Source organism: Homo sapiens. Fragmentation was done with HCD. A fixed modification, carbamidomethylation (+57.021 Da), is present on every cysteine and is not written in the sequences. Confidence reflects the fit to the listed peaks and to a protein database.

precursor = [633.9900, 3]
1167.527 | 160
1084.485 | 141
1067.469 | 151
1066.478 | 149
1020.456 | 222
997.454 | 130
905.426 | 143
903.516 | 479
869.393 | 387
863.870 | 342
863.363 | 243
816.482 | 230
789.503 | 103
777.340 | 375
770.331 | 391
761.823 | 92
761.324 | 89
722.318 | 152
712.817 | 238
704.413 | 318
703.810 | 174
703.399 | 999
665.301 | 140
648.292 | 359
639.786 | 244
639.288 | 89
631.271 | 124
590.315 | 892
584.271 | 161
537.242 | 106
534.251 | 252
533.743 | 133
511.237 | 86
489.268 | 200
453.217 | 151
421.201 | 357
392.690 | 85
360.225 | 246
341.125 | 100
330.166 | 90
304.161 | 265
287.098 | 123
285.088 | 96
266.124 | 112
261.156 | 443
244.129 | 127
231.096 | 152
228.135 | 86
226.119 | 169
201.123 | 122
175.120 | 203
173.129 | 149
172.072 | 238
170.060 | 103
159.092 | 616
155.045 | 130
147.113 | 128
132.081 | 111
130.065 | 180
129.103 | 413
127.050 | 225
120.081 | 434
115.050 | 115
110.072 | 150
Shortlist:
1) GGGDIHQGFQSLLTEVNK 0.99
Calculated mass: 1898.9486 Da
Error: -0.2 ppm
Explained intensity: 50%
Backbone bonds with an ion: 15 of 17
Protein: Serpin B6 (SERPINB6, P35237)
Location: 64-81
Neutral mass: 1898.948 Da
Order not shown by the fragments: I5-H6
Ions assigned: 703.399 y(6) | 590.315 y(5) | 903.516 y(8) | 261.156 y(2) | 120.081 immonium F | 129.103 y(1)-H2O | 869.393 b(9) | 360.225 y(3) | 172.072 b(3) | 816.482 y(7) | 489.268 y(4) | 231.096 internal TE | 722.318 b(8) | 110.072 immonium H | 1066.478 b(11)-H2O | 173.129 internal SL-CO | 1084.485 b(11) | 665.301 b(7) | 533.743 b(11)-H2O^2 | 997.454 b(10) | 147.113 y(1) | 244.129 y(2)-NH3 | 287.098 b(4) | 201.123 internal SL | 115.050 b(2) | 266.124 internal HQ | 537.242 b(6) | 330.166 internal TEV